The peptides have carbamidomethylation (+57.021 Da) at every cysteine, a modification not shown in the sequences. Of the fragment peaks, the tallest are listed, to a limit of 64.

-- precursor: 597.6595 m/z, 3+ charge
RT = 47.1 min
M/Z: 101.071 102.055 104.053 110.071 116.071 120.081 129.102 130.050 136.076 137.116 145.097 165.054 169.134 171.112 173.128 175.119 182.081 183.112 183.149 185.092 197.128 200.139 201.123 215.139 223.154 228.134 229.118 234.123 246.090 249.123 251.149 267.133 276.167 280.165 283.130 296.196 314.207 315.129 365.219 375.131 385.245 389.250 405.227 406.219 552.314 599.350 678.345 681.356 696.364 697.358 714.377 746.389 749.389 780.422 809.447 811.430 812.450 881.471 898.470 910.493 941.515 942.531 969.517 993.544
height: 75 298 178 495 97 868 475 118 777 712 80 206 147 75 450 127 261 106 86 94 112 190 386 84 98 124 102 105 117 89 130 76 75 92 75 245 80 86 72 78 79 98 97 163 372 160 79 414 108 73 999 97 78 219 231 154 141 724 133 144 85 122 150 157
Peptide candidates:
* RLTVEDPVTVEYITR (near certain)
Modified residues: none
Elemental formula: C79H131N21O26
Precursor mass error: -0.4 ppm
Backbone bonds with an ion: 10 of 14
Observed mass: 1789.957 Da
Matched peaks:
m/z 102.06: Imm-E
m/z 136.08: Imm-Y
m/z 175.12: y1
m/z 276.17: y2
m/z 296.20: int. LTV-18
m/z 314.21: int. LTV
m/z 389.25: y3
m/z 406.22: b7^2
m/z 552.31: y4
m/z 599.35: b5
m/z 681.36: y5
m/z 696.36: b6-18
m/z 714.38: b6
m/z 780.42: y6
m/z 811.43: b7
m/z 881.47: y7
m/z 910.49: b8
m/z 993.54: b9-18

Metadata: The sample originates from Homo sapiens. Sample details: material: cell lysate; method: SILAC, Q Exactive; silac pair: MCF-10A vs MCF-7. Fragmentation technique: HCD.